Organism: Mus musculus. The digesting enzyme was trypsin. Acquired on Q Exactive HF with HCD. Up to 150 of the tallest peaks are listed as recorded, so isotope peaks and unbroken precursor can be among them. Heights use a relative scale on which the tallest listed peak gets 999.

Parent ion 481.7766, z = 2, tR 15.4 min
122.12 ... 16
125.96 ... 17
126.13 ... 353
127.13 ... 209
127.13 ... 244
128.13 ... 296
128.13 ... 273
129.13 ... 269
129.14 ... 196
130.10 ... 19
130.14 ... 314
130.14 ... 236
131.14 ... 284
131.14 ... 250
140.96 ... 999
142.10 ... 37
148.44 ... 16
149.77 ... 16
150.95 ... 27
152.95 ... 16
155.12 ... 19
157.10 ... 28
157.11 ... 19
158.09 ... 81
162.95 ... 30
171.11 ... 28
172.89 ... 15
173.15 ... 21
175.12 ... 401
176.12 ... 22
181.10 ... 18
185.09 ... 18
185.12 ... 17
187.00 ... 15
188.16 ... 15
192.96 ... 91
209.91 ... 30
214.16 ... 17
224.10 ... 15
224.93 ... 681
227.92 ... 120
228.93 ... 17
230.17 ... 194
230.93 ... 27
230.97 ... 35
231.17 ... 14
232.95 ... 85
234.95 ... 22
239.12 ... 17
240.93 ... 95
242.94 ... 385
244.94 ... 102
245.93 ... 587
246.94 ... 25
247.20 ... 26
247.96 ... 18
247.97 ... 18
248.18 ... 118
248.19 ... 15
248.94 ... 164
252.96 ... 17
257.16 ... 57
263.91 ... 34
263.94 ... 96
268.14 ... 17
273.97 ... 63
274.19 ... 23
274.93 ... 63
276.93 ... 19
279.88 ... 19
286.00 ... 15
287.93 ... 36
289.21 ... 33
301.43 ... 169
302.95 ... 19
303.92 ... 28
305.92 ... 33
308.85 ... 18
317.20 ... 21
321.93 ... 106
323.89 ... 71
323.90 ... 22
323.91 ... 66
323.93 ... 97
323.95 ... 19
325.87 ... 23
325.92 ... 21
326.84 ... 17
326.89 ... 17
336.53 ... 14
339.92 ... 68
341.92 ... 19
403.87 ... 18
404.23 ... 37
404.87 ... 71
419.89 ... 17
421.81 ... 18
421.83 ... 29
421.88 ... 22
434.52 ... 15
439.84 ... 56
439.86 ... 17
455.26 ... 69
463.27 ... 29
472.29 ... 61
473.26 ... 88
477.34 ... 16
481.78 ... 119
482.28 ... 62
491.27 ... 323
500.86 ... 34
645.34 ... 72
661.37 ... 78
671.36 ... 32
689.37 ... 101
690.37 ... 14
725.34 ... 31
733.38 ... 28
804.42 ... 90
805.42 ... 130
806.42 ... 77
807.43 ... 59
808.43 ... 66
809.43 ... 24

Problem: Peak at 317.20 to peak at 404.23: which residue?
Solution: Subtraction gives 87.03, which matches the residue mass of serine (S) (87.03).

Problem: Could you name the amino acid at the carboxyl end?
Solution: Arginine, i.e. R.

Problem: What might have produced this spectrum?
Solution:
1. (+229.16)-SSSPTVR (0.95)

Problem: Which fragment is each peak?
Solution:
y1+ +R 175.12
y2+ +V 274.19
y4+ +PT 472.29
b1+ +(+229.16)-S 317.20
b2+ +S 404.23
b3+ +S 491.27
b5+ +PT 689.37
y1-H2O+ 157.11
y1-NH3+ 158.09
y2-NH3+ 257.16
y4-NH3+ 455.26
b5-H2O+ 671.36
a1+ 289.21
a3+ 463.27
a5+ 661.37
parent++ 481.78
whole tag 230.17
reporter ion 126.13
reporter ion 127.13
reporter ion 127.13
reporter ion 128.13
reporter ion 128.13
reporter ion 129.13
reporter ion 129.14
reporter ion 130.14
reporter ion 130.14
reporter ion 131.14
reporter ion 131.14
y1+ isotope 176.12
whole tag isotope 231.17
parent++ isotope 482.28
b5+ isotope 690.37

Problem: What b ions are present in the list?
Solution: b1, b2, b3 and b5.

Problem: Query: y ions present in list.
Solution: y1, y2 and y4.